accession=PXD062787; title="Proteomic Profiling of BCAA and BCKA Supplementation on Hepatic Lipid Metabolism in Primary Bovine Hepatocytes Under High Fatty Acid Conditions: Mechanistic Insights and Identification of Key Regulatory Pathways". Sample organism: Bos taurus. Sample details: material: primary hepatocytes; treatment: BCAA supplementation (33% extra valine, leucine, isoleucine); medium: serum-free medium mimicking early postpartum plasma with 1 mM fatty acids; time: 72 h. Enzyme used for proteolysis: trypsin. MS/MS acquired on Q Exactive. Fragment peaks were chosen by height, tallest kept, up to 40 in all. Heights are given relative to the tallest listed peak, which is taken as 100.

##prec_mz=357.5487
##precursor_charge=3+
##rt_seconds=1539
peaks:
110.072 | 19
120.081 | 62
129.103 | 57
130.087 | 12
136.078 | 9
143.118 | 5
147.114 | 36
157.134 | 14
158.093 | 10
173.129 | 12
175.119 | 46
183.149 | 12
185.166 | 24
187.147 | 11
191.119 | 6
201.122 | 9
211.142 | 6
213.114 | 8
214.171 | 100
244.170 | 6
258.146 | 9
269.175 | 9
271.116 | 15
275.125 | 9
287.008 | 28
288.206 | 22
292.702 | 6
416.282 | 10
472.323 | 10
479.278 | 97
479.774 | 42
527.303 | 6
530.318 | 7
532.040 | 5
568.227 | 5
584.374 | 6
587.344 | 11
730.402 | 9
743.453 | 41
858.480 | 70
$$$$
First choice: LVDRDALLR (99%)
Mods: none
Formula: C46H83N15O14
Mass error: -0.1 ppm
Intensity explained: 36%
Backbone bonds with an ion: 6 of 8
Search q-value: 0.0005
From protein: Cysteine--tRNA ligase, cytoplasmic (CARS1, A0AAF6DLF4)
Position in protein: 736-744
Fragment annotation: y_1 at 175.119; y_2 at 288.206; y_4 at 472.323; y_6 at 743.453; y_7 at 858.480; y_8++ at 479.278; y_1-NH3 at 158.093; a_2 at 185.166